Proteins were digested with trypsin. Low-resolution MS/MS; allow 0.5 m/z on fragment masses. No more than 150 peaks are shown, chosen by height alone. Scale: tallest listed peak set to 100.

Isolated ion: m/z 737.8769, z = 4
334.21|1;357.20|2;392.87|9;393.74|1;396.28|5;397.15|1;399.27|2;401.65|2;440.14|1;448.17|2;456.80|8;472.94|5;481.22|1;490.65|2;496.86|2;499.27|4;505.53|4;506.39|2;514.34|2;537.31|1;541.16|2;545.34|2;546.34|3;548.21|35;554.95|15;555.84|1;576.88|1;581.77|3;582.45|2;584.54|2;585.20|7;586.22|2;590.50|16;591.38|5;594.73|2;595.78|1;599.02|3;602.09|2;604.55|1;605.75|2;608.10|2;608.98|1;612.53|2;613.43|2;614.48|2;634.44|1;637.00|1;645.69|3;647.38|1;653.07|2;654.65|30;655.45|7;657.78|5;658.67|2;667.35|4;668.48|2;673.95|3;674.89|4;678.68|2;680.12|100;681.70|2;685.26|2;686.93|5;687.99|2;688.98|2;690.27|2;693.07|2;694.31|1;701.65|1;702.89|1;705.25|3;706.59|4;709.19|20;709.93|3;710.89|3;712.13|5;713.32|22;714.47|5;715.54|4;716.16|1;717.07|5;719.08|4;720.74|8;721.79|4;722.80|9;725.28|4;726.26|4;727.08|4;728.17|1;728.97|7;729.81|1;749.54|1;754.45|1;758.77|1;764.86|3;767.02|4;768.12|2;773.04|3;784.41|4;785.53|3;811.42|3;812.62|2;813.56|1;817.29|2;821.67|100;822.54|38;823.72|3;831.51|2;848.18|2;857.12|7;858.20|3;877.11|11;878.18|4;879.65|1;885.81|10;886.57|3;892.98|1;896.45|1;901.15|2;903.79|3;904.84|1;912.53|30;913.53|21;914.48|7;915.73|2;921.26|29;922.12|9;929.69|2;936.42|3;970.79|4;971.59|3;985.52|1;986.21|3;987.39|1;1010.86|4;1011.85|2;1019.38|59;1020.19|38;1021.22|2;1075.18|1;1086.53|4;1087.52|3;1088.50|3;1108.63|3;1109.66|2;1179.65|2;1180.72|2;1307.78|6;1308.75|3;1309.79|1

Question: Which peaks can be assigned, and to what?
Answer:
709.19 y12^2+
821.67 y14^2+ +PQ
548.21 y14^3+
885.81 y15^2+ +Q
921.26 y16^2+ +A
1019.38 y18^2+ +PV
680.12 y18^3+
722.80 y19^3+ +Q
514.34 b4
585.20 b5 +A
713.32 b6 +Q
784.41 b7 +A
392.87 b7^2+
912.53 b8 +Q
1108.63 b10 +PV
554.95 b10^2+
1179.65 b11 +A
590.50 b11^2+
1307.78 b12 +Q
654.65 b12^2+
877.11 y15-NH3^2+
586.22 b5 isotope
714.47 b6 isotope
913.53 b8 isotope
1109.66 b10 isotope
1180.72 b11 isotope
1308.75 b12 isotope

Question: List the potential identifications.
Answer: RLEDAQAQPVAQPQPPQQQAHQQQAR - 99%

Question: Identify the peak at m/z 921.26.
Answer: The peak at m/z 921.26 is assigned to y16^2+, which represents the last 16 residues (AQPQPPQQQAHQQQAR), charge 2+.

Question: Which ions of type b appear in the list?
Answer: b4, b5, b6, b7, b8, b10, b11 and b12.